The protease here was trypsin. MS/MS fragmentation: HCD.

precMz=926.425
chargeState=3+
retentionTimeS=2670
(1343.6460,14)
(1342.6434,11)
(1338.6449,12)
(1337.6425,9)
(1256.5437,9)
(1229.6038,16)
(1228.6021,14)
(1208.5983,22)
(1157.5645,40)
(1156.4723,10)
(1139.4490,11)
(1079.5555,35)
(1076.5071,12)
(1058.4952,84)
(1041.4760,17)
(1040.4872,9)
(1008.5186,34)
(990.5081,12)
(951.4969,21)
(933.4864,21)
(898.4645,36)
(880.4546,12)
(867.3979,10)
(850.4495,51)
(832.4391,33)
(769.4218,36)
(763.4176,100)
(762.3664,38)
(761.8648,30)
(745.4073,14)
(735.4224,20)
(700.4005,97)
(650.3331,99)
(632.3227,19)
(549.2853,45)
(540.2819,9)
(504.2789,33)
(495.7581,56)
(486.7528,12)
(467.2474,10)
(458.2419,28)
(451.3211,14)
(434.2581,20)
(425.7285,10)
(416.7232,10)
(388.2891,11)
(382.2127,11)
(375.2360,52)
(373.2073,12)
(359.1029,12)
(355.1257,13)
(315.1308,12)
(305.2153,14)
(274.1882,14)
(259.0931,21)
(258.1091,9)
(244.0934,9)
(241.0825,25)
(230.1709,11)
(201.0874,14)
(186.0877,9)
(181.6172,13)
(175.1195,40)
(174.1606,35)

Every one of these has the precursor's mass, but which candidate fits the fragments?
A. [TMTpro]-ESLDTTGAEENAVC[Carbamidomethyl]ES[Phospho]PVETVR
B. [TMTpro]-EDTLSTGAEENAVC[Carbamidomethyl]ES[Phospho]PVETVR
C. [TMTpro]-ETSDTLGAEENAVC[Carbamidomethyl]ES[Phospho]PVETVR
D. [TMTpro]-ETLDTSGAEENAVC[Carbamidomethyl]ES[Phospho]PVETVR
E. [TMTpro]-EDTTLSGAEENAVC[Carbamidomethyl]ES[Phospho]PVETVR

B: [TMTpro]-EDTLSTGAEENAVC[Carbamidomethyl]ES[Phospho]PVETVR. A count of matched b and y ions gives 14 for A, 17 for B, 13 for C, 14 for D and 15 for E.

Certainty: 99%
Peak assignments:
175.1195,y1
186.0877,NA internal
201.0874,AE internal
241.0825,EE-H2O internal
244.0934,EN internal
258.1091,GAE internal
259.0931,EE internal
274.1882,y2
305.2153,whole tag
315.1308,ENA internal
375.2360,y3
434.2581,b1
504.2789,y4
549.2853,b2
632.3227,b3-H2O
650.3331,b3
700.4005,y6
735.4224,a4
745.4073,b4-H2O
763.4176,b4
769.4218,y7-H3PO4
832.4391,b5-H2O
850.4495,b5
867.3979,y7
898.4645,y8-H3PO4
933.4864,b6-H2O
951.4969,b6
990.5081,b7-H2O
1008.5186,b7
1058.4952,y9-H3PO4
1079.5555,b8
1139.4490,y9-NH3
1156.4723,y9
1157.5645,y10-H3PO4
1208.5983,b9
1228.6021,y11-H3PO4
1229.6038,y11-H3PO4 13C
1337.6425,b10
1338.6449,b10 13C
1342.6434,y12-H3PO4
1343.6460,y12-H3PO4 13C